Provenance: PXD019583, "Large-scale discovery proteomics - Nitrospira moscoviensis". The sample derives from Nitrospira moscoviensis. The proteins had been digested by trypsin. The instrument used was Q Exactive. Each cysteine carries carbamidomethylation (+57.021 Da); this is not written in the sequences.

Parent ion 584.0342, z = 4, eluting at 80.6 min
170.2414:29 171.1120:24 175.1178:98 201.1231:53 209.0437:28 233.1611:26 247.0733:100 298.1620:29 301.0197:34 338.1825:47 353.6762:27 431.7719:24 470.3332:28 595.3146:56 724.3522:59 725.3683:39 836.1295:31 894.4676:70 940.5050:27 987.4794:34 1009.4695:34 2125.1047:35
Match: MDLVGYRQDVFDGIEKEYR
How sure: 0.90
Alternative assignments: none in contention
Mods: none | Intensity explained: 62% | Bond coverage: 8 of 18 | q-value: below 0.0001 | Source protein: sulfate adenylyltransferase (cysNC, A0A0K2G723) | Protein's organism: Nitrospira moscoviensis | Neutral mass: 2332.108 Da
Assigned peaks: 171.1120 int GI, 175.1178 y_1, 247.0733 b_2, 298.1620 y_4++, 338.1825 y_2, 353.6762 y_5-H2O++, 595.3146 y_4, 724.3522 y_5, 894.4676 y_7, 987.4794 y_16++, 1009.4695 y_8